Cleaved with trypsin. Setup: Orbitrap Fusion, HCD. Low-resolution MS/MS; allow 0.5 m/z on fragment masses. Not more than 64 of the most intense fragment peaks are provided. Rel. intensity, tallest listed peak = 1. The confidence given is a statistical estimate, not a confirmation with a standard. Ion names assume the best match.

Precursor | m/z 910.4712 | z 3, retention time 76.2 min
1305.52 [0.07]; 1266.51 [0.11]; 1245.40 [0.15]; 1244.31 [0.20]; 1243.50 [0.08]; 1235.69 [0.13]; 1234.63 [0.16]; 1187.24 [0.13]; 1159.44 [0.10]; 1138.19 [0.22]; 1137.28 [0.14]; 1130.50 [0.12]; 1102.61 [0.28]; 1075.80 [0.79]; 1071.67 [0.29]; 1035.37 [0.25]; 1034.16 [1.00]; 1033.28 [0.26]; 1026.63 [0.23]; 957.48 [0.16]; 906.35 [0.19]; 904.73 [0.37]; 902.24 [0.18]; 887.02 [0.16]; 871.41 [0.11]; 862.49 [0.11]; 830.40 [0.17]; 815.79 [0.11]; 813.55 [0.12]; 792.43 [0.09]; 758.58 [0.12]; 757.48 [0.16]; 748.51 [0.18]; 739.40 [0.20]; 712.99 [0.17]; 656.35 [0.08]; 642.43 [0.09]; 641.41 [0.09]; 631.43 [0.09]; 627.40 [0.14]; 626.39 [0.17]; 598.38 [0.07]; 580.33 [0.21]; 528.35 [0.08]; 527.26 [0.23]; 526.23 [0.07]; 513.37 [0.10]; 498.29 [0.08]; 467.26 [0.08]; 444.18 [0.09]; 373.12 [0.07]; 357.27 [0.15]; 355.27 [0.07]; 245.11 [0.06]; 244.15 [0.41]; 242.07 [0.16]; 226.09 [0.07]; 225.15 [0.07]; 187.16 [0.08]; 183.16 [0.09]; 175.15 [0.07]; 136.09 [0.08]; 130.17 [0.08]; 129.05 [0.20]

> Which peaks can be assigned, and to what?
- y2 +PK, 244.15
- y3 +L, 357.27
- y5 +AV, 527.26
- y6 +E, 656.35
- y7 +T, 757.48
- y9 +SL, 957.48
- y10 +N, 1071.67
- y11 +Y, 1234.63
- y12 +A, 1305.52
- y20++, 1102.61
- b2 +IQ, 242.07
- b4 +FH, 526.23
- b12++, 712.99
- b13++ +A, 748.51
- b15++ +YN, 887.02
- b21++, 1187.24
- b22++ +L, 1243.50
- y1-H2O, 129.05
- y2-H2O, 226.09
- b2-NH3, 225.15
- a4, 498.29
- b14++ or y22+++, 830.40
- precursor-H2O+++, 904.73
- Imm-Y, 136.09
- y5 M+1, 528.35
- y11 M+1, 1235.69

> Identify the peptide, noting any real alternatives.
{"IQFHNVKPECLDAYNSLTEAVLPK": 0.99}

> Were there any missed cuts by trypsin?
Zero missed sites.

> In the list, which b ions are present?
b2, b4, b12, b13, b15, b21 and b22.

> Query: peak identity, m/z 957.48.
m/z 957.48 = y9; the last 9 residues (SLTEAVLPK), charge 1+.

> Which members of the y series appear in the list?
y2, y3, y5, y6, y7, y9, y10, y11, y12 and y20.